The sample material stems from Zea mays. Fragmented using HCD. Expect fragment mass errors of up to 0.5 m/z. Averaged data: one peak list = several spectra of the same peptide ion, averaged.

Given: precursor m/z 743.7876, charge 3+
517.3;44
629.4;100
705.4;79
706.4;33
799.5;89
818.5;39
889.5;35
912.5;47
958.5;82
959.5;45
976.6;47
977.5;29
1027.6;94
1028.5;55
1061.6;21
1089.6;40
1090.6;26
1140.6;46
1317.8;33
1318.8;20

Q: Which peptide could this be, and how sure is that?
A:
1) LRPVAPALASLIDLVALPFPR 99%

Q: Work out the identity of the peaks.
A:
  629.4 y5
  799.5 y7
  912.5 y8
  1027.6 y9
  1140.6 y10
  705.4 b7
  818.5 b8
  889.5 b9
  976.6 b10
  1089.6 b11
  1317.8 b13
  958.5 b10-H2O
  1061.6 a11
  959.5 b10-H2O+i
  977.5 b10+i
  1028.5 y9+i
  1090.6 b11+i
  1318.8 b13+i

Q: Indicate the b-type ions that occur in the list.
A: b7, b8, b9, b10, b11 and b13.